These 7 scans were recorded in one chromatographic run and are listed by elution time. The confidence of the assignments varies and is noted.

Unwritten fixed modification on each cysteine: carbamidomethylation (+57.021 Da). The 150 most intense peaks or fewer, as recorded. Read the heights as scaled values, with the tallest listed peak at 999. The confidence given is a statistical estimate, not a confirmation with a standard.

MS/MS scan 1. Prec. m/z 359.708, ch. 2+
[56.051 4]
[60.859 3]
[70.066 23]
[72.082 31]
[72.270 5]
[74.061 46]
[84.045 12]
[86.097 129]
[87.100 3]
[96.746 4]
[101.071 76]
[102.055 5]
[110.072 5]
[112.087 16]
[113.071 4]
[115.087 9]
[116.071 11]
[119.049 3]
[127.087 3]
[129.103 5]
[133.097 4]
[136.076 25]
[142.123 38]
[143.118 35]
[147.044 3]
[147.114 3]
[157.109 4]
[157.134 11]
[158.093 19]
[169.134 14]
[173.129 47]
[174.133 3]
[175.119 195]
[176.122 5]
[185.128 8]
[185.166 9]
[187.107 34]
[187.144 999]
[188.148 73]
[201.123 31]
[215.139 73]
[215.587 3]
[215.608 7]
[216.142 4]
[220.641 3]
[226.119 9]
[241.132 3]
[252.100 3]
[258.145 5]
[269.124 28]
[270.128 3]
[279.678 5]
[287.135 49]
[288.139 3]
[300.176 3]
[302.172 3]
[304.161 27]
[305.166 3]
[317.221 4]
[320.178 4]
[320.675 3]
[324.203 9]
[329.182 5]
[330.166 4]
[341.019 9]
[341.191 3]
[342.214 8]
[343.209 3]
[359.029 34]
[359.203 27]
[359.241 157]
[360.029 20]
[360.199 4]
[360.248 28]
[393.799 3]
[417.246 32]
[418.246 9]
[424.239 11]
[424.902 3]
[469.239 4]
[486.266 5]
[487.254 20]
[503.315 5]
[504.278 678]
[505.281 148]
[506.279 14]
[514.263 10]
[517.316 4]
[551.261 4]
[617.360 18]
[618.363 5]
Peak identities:
imm(V)	72.082
a1	74.061
y1-H2O	129.103
y1	147.114
y2-NH3	201.123
y7-H2O++	300.176
y3	317.221
y7	617.360
y7 isotope	618.363
Top candidate: TASAAVAK
Conf.: low, 50%
Lower-ranked matches: another sequence or form, low, 50%
Observed mass: 717.401 Da

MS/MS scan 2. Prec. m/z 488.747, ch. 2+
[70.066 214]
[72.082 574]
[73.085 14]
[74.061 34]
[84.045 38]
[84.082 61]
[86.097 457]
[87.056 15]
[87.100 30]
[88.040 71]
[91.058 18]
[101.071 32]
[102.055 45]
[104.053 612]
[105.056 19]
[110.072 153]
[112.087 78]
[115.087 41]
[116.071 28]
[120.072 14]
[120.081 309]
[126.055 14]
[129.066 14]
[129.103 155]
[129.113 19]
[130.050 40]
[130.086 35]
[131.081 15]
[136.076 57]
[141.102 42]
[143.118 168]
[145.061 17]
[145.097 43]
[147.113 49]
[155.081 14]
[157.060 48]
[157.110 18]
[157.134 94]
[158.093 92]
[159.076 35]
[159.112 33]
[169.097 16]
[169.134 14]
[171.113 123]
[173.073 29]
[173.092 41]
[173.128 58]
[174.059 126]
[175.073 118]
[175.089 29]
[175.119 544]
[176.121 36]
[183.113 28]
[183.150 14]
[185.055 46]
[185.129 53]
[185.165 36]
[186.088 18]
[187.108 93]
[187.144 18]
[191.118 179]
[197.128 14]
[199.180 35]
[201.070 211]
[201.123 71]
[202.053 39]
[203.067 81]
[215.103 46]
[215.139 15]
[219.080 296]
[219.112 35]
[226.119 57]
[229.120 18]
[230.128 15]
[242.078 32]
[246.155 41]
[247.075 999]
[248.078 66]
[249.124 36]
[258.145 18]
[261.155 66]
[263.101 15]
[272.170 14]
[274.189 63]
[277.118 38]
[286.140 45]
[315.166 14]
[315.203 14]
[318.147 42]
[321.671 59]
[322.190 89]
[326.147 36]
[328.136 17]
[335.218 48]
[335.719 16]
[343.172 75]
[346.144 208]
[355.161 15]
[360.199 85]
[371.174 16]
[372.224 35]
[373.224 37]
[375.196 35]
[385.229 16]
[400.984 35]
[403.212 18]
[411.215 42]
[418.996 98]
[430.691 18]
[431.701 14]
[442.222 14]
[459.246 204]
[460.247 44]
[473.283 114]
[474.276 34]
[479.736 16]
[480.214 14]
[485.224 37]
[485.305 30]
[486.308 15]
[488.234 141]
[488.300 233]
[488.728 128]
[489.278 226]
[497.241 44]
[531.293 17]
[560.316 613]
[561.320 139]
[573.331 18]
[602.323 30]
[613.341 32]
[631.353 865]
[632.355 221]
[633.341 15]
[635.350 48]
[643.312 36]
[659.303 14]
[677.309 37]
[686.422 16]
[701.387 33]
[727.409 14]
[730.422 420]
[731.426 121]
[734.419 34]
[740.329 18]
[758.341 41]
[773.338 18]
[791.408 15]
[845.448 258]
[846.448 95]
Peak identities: no assignments
Top candidate: no confident match
Observed mass: 975.479 Da

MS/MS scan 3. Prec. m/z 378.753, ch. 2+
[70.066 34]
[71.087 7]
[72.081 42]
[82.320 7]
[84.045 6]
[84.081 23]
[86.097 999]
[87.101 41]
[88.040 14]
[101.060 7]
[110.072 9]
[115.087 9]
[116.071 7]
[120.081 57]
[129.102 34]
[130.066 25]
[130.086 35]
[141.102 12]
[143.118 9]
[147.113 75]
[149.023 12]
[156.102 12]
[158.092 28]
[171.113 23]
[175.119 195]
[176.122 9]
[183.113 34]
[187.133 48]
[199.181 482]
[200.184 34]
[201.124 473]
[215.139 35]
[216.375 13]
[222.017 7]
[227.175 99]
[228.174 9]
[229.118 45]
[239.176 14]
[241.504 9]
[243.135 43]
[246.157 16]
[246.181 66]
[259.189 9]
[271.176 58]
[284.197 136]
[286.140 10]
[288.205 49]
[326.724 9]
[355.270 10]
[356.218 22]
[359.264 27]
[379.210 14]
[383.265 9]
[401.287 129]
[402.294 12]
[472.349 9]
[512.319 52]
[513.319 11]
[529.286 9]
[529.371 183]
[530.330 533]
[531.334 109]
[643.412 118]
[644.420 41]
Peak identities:
imm(V)	72.081
imm(K-NH3)	84.081
imm(L/I)	86.097
imm(L/I) isotope	87.101
y1-H2O	129.102
y1-NH3	130.086
y1	147.113
y2	246.181
a3	271.176
internal AIV	284.197
internal AIVV	383.265
y5	529.371
y6	643.412
y6 isotope	644.420
Top candidate: INAIVVK
Conf.: low, 50%
Lower-ranked matches: another sequence or form, low, 50%
Observed mass: 755.491 Da

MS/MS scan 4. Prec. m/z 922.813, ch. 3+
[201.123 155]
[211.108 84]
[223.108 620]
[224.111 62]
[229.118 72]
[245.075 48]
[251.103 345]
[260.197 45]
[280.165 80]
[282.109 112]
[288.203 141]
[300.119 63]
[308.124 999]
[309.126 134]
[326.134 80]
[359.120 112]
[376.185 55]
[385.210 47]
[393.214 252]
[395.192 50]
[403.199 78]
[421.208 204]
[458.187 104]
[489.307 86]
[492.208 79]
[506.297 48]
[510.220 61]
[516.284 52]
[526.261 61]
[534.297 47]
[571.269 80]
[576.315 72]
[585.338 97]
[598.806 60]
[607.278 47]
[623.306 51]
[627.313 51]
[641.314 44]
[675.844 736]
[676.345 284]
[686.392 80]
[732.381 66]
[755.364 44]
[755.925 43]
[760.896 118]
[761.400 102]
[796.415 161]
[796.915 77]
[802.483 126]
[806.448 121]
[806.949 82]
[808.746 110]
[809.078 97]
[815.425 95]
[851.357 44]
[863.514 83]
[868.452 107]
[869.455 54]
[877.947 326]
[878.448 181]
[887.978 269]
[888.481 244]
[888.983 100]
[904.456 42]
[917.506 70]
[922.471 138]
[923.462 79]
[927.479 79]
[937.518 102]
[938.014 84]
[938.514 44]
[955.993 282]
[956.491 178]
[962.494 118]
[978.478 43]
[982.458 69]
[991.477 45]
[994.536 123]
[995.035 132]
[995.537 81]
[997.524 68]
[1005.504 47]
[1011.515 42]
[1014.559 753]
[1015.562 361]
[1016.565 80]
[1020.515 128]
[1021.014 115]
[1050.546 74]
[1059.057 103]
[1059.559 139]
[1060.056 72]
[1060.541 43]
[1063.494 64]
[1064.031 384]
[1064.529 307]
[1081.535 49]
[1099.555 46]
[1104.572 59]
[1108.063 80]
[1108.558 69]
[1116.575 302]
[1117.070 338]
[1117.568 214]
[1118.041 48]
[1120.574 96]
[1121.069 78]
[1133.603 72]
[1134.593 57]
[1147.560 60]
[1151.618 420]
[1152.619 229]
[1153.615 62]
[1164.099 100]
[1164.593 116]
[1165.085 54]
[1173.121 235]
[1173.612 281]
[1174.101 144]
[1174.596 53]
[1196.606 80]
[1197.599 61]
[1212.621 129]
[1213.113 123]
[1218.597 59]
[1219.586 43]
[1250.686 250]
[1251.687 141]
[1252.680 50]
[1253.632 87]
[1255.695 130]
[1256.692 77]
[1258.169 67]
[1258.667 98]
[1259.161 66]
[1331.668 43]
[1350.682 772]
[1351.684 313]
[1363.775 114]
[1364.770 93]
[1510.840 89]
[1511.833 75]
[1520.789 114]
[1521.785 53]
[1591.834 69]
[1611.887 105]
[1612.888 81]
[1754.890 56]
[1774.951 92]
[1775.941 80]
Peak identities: no assignments
Top candidate: unknown
Observed mass: 2765.417 Da

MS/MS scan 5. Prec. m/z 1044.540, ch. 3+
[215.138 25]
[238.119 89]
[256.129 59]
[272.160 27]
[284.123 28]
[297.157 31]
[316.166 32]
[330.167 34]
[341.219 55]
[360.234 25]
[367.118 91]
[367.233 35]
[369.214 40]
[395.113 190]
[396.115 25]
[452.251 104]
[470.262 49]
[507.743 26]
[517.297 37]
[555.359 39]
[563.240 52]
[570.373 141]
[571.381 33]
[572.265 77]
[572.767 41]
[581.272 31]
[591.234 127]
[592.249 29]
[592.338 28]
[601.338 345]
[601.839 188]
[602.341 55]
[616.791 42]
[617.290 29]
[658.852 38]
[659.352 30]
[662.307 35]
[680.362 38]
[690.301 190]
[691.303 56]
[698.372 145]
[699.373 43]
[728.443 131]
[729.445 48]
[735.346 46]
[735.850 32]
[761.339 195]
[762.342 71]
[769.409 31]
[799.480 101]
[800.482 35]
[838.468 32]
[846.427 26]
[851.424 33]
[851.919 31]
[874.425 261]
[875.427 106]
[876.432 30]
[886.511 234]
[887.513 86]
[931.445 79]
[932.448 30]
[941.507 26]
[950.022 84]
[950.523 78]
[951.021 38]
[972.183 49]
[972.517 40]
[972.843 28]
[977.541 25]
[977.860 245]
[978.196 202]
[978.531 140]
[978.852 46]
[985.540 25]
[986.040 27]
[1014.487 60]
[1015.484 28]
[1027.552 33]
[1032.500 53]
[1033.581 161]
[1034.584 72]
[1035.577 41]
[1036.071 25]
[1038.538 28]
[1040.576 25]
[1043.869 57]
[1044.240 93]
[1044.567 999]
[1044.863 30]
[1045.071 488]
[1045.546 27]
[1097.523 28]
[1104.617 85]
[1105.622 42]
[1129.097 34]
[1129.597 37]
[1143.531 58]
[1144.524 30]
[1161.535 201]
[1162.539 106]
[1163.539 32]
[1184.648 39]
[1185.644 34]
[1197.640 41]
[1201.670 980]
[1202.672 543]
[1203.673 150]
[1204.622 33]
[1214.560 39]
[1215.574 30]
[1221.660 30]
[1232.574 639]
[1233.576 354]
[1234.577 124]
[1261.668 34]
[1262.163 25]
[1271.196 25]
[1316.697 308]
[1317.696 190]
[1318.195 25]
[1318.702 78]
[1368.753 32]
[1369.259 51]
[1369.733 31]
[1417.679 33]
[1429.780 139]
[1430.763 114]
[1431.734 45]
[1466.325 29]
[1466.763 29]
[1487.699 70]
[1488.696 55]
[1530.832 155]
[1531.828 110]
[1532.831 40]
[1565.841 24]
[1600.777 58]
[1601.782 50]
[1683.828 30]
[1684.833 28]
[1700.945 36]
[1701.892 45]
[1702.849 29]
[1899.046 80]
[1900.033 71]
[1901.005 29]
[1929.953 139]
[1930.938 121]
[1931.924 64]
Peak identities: no assignments
Top candidate: unknown
Observed mass: 3130.598 Da

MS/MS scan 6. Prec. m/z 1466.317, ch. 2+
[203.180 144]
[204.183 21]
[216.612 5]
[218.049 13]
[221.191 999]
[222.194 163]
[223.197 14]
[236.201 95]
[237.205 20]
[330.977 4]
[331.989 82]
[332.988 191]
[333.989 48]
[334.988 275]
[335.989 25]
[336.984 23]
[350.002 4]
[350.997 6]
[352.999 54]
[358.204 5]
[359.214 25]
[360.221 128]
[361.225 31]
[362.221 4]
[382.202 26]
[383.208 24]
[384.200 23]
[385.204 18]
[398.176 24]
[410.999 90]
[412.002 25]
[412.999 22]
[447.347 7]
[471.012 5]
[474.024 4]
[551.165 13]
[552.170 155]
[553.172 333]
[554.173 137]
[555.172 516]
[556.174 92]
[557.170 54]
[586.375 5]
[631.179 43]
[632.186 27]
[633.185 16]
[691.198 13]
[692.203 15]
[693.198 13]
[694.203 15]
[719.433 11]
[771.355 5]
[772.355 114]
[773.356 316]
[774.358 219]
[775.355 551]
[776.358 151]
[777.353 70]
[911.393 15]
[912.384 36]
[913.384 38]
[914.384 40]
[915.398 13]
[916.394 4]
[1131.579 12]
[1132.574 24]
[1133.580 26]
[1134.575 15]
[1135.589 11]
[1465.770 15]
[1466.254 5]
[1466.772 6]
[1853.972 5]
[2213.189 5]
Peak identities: no assignments
Top candidate: no peptide assigned
Observed mass: 2930.619 Da

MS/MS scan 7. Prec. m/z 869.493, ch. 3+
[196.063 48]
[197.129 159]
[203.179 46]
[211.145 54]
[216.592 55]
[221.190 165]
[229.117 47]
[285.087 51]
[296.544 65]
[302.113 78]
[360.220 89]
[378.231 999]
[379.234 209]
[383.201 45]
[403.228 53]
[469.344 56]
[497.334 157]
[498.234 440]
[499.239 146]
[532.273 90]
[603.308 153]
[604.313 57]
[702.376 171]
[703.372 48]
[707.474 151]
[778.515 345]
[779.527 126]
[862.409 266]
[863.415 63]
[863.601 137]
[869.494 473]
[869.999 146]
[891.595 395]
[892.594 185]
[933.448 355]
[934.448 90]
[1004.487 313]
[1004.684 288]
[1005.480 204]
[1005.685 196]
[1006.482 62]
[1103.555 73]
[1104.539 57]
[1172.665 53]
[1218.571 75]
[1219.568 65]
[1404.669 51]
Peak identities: no assignments
Top candidate: none found
Observed mass: 2605.457 Da

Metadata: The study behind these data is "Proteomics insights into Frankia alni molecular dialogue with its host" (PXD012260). The biological material was derived from Frankia alni ACN14a. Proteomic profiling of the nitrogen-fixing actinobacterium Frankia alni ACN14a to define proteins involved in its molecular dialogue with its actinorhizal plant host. Experimental condition: strain: ACN14a. Protein cleavage by trypsin. The spectra were recorded on Q Exactive.